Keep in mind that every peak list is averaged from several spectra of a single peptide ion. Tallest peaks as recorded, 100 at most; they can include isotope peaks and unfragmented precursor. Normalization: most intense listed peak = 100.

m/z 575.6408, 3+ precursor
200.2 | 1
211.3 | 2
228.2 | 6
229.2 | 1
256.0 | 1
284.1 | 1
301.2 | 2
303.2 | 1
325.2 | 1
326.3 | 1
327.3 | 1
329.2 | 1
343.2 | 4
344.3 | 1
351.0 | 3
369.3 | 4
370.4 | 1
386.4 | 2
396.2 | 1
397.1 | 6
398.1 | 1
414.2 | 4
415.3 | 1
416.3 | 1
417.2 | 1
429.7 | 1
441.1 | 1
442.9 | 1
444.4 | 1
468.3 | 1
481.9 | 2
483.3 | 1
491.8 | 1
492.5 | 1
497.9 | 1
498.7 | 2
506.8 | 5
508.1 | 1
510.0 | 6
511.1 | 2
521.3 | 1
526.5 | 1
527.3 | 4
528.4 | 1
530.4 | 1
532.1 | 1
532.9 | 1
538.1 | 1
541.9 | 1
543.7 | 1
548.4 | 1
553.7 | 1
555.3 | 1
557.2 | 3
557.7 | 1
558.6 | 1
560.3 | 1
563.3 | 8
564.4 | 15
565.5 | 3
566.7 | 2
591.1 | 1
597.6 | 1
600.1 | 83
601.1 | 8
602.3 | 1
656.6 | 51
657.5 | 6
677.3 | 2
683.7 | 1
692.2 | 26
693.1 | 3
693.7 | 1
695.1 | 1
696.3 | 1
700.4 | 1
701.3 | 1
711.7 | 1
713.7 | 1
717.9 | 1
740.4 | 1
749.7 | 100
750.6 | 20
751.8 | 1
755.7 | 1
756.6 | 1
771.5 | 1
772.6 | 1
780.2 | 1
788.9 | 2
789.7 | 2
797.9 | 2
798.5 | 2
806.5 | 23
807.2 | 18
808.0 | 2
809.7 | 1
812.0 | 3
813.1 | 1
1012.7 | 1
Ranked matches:
* INDAIADQLAHFLQR - 0.99
Mods: none; Formula: C76H121N23O23; Calculated mass: 1723.9006 Da; Backbone bonds with an ion: 8 of 14; Species: Rattus norvegicus
Matched peaks: 228.2 b(2); 343.2 b(3); 397.1 b(4)-NH3; 398.1 b(4)-NH3 iso1; 414.2 b(4); 415.3 b(4) iso1; 506.8 y(8)²⁺; 527.3 b(5); 528.4 b(5) iso1; 563.3 y(4); 564.4 y(9)²⁺; 600.1 y(10)²⁺; 656.6 y(11)²⁺; 692.2 y(12)²⁺; 749.7 y(13)²⁺; 806.5 y(14)²⁺

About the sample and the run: Sample source (organism): Rattus norvegicus. The technique used to fragment the peptides was CID. Expect fragment mass errors of up to 0.5 m/z.